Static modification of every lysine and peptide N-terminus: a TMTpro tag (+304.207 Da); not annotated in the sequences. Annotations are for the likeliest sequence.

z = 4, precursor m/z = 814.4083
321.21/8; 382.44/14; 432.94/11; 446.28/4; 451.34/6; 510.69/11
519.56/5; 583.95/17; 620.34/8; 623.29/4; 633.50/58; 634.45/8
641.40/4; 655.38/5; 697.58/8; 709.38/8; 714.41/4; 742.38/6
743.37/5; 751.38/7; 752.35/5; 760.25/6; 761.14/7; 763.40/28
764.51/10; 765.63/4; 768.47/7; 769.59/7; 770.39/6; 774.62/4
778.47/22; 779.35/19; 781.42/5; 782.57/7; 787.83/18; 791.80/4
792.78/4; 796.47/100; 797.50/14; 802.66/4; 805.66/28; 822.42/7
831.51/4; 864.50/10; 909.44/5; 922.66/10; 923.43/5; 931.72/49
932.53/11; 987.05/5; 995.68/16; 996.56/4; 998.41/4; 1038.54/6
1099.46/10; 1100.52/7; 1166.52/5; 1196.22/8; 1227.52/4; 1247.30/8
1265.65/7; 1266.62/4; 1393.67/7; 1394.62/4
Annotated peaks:
451.34	y1 +K
763.40	y4 +PNT
382.44	y4++
864.50	y5 +T
432.94	y5++
761.14	y11++
931.72	y14++ +PED
995.68	y15++ +Q
751.38	b4
822.42	b5 +A
909.44	b6 +S
1038.54	b7 +E
1166.52	b8 +Q
583.95	b8++
1265.65	b9 +V
633.50	b9++
1393.67	b10 +Q
697.58	b10++
1196.22	b19++
922.66	y14-H2O++
764.51	y4 M+1
1266.62	b9 M+1
1394.62	b10 M+1
Top hit: SETEASEQVQPEDEDLDAITPNTK - strong, 90%
Modified residues: only the fixed ones
Molecular formula: C124[13C]14H222N30[15N]4O55
Explained intensity: 43%
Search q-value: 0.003
Protein: Vacuolar protein sorting-associated protein 26 (Vps26, Q9W552)
Protein positions: 445-468
Observed mass: 3253.604 Da

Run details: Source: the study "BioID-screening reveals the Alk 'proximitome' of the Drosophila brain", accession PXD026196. The sample was prepared from Drosophila melanogaster. Sample details: material: larval brain; extract: streptavidin pull-down of biotinylated proteins. Proteolytic enzyme: trypsin. Spectra were recorded on Orbitrap Fusion Lumos using CID fragmentation. Fragment tolerance: 0.5 m/z.